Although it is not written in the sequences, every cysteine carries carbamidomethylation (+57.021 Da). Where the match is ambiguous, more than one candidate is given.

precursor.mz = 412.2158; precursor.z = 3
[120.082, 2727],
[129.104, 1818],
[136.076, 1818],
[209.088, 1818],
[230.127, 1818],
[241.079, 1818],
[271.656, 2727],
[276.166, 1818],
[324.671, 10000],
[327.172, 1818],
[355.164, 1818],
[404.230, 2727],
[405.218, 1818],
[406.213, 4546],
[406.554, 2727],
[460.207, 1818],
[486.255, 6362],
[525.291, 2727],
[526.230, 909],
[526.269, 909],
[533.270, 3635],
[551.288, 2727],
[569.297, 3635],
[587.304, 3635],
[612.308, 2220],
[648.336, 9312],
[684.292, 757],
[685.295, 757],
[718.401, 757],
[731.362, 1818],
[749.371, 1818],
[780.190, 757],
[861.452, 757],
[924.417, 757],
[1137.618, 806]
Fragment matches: F immonium = 120.082 | y(1)-H2O = 129.104 | y(5)++ = 324.671 | int. PEQ = 355.164 | y(3)-H2O = 404.230 | y(3)-NH3 = 405.218 | precursor-H2O+++ = 406.213 | b(4) = 486.255 | y(4)-H2O = 533.270 | y(4) = 551.288 | b(5)-H2O = 569.297 | b(5) = 587.304 | y(5) = 648.336
Best match: DKIETPEQFK, 0.90
PTMs: none
Chemical formula: C55H87N13O19
Intensity explained: 62%
Backbone bonds with an ion: 3 of 9
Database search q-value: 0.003
Observed mass: 1233.626 Da
Residues whose order the peaks leave open: D1-E4, E7-K10

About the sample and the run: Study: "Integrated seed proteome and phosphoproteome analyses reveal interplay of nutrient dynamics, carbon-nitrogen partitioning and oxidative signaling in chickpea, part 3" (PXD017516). Biological source: Cicer arietinum. Sample details: material: seed; extract: TiO2 phosphopeptide enrichment. The proteins had been digested by trypsin. Tandem mass spectra were obtained on TripleTOF 6600.